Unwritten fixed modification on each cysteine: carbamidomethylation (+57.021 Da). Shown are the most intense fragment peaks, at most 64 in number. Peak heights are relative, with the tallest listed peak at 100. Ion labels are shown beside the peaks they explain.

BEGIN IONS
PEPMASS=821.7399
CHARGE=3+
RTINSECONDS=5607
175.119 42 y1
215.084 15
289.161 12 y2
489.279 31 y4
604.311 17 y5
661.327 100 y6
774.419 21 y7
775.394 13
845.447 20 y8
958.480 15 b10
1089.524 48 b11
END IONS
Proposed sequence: ASGVKLDADTMTAIDEALGDTVNR
Reliability: high
Alternative assignments: none found
Precursor mass error: +0.8 ppm
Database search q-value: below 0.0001
Source protein: Aldo/keto reductase family protein (NMQ05_16150, A0ACD4B5G6)
Residues: 299-322

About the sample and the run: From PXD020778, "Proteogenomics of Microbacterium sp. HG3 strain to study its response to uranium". Source species: Microbacterium sp. The sample: strain: HG3. Digestion enzyme: trypsin. Instrument: Q Exactive HF.